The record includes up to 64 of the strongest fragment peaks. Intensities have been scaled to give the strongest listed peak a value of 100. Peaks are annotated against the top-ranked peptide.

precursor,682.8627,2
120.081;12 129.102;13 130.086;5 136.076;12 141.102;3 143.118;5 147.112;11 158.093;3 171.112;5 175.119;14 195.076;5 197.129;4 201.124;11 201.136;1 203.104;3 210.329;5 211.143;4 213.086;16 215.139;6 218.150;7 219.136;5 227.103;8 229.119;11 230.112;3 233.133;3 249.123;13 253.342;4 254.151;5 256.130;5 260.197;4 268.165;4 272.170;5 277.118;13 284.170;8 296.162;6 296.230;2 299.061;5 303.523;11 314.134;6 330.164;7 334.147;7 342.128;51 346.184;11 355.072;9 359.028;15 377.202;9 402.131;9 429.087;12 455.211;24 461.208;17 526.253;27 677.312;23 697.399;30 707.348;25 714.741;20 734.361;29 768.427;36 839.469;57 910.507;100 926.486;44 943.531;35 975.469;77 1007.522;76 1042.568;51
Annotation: 147.112 y1; 284.170 y2; 697.399 y6; 768.427 y7; 839.469 y8; 910.507 y9; 213.086 b2; 342.128 b3; 455.211 b4; 526.253 b5; 129.102 y1-H2O; 130.086 y1-NH3; 195.076 b2-H2O; 314.134 a3
First choice: [Formyl]-SPELAAAATQLHK
Confidence in the match: 90%
Mods: formylation on the N-terminus | Chemical formula: C59H97N17O20 | Calculated mass: 1363.7096 Da | Error: +0.9 ppm | Intensity explained: 37% | Organism: Chlamydomonas reinhardtii | Measured neutral mass: 1363.711 Da | Stretches of unproven order: S1-P2, A8-L11

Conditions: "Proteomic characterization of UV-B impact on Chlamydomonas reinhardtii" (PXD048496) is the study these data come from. Organism of origin: Chlamydomonas reinhardtii. Sample details: material: cells, membrane-enriched pellet; treatment: control (UV-B blocked); time: 16 h; medium: High Salt Medium. Protein digestion was performed with trypsin. The experiment used Q Exactive HF as its mass spectrometer.